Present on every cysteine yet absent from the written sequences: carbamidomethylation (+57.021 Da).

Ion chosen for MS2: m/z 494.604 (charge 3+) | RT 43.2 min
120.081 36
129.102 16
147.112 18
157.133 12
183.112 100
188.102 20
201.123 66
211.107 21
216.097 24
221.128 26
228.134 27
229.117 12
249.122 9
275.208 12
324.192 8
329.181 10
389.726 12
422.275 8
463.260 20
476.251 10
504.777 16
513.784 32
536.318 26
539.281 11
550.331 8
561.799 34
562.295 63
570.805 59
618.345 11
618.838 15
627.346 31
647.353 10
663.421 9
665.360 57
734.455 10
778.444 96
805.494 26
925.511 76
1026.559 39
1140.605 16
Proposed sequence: EVINTFLENFKK
Estimated confidence: very high
Elemental formula: C69H108N16O20
Calculated monoisotopic mass: 1480.7926 Da
Intensity explained: 85%
Bonds covered: 10 of 11
Observed mass: 1480.790 Da
Matched peaks:
120.081 → immonium F
129.102 → y1-H2O
147.112 → y1
188.102 → internal-NT-CO
201.123 → a2
211.107 → b2-H2O
216.097 → internal-NT
221.128 → internal-TF-CO
228.134 → internal-IN
229.117 → b2
249.122 → internal-TF
275.208 → y2
324.192 → b3-H2O
329.181 → internal-INT
389.726 → y6++
422.275 → y3
463.260 → y7++
476.251 → internal-INTF
504.777 → y8-H2O++
513.784 → y8++
536.318 → y4
539.281 → b5-H2O
561.799 → y9-H2O++
562.295 → y9-NH3++
570.805 → y9++
618.345 → y10-H2O++
618.838 → y10-NH3++
627.346 → y10++
647.353 → y5-H2O
665.360 → y5
778.444 → y6
925.511 → y7
1026.559 → y8
1140.605 → y9

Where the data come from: The proteins underwent trypsin digestion. Tandem mass spectra were obtained on LTQ Orbitrap Elite by means of HCD fragmentation.